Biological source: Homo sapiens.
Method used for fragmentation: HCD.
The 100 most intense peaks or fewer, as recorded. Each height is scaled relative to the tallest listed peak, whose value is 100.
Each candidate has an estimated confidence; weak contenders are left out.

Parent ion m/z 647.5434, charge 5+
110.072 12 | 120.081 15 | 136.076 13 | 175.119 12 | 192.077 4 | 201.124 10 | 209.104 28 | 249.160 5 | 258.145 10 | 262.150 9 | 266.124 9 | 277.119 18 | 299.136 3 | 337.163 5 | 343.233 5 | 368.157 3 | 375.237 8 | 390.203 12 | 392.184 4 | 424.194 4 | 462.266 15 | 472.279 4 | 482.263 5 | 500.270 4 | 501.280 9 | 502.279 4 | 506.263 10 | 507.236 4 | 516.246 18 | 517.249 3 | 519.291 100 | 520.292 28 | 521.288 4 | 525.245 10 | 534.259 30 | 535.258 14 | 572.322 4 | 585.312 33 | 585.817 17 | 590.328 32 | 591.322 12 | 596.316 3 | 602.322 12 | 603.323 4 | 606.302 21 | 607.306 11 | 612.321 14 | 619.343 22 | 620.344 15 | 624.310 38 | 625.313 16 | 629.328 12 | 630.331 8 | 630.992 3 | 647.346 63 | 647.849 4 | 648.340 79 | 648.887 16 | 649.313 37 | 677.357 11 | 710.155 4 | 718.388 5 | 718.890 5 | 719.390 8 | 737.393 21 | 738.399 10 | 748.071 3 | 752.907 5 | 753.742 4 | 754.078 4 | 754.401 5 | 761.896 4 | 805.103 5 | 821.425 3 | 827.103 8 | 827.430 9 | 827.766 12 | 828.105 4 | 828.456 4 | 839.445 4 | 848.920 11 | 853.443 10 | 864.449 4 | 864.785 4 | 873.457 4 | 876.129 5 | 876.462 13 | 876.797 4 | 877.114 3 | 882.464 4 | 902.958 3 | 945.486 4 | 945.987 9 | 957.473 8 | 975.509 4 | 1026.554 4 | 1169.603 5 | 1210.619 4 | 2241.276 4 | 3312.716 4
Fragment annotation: 175.119 (y1); 262.150 (y2); 375.237 (y3); 462.266 (y4); 519.291 (y5); 590.328 (y6); 677.357 (y7); 821.425 (y9); 629.328 (y19^3); 209.104 (b2); 266.124 (b3); 337.163 (b4); 424.194 (b5); 525.245 (b6); 624.310 (b7); 737.393 (b8); 753.742 (b22^3); 805.103 (b24^3); 501.280 (y5-18); 572.322 (y6-18); 957.473 (y11-18); 507.236 (b6-18); 606.302 (b7-18); 719.390 (b8-18); 1169.603 (b23-18^2); 596.316 (a7); 201.124 (int(TV)); 258.145 (int(GSL)); 299.136 (int(PGSG)); 110.072 (Imm-H); 502.279 (y5-18 13C); 520.292 (y5 13C); 607.306 (b7-18 13C); 625.313 (b7 13C); 738.399 (b8 13C); 754.078 (b22^3 13C)
Best match: AHGASTVLPSVSQLLSHHHIVSPGSGSAGSLSR, confident
Calculated mass: 3232.6701 Da
Matched intensity: 42%
Bond coverage: 17 of 32
Protein match: Neurogenic locus notch homolog protein 2 (NOTCH2, Q04721)
Protein positions: 2211-2243
Species: Homo sapiens
Order taken from the database: A1-H2, P9-L14, L15-S22, P23-G24, S25-G26